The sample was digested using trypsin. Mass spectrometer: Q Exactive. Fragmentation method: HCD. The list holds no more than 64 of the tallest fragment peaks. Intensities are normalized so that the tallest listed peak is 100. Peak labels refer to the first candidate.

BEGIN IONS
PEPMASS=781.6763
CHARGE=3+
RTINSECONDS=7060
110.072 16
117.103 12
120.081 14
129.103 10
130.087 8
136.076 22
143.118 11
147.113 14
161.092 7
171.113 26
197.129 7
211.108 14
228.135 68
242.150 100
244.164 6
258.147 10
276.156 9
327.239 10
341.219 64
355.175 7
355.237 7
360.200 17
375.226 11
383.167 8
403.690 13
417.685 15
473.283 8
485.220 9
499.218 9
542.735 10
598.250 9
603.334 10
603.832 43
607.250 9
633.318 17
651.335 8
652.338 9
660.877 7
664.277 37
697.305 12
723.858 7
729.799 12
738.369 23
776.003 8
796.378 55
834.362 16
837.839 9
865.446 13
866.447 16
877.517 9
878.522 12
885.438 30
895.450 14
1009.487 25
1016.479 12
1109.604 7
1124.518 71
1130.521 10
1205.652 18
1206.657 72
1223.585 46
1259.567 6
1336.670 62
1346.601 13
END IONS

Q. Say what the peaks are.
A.
147.113  y1
276.156  y2
375.226  y3
651.335  y5
738.369  y6
885.438  y7
1016.479  y8
1130.521  y9
1259.567  y10
1346.601  y11
383.167  b4
697.305  b6
834.362  b7
417.685  b7²⁺
499.218  b8²⁺
542.735  b9²⁺
607.250  b10²⁺
664.277  b11²⁺
729.799  b12²⁺
129.103  y1-H2O
130.087  y1-NH3
258.147  y2-H2O
598.250  b10-H2O²⁺
837.839  b14-H2O²⁺
161.092  a2
355.175  a4
776.003  precursor-NH3³⁺
110.072  H immonium
120.081  F immonium
136.076  Y immonium

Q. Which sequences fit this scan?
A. TSGHWQHYSENMFSFEVEK
Est. probability: 99%

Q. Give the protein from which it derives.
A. Threonine--tRNA ligase 1, cytoplasmic (TARS1, P26639, Homo sapiens), residues 385 to 403 (not unique: other genes encoding it, 6).

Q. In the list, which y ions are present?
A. y1, y2, y3, y5, y6, y7, y8, y9, y10 and y11.

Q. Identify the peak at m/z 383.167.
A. It is b4 at m/z 383.167: the first 4 residues (TSGH), charge 1+.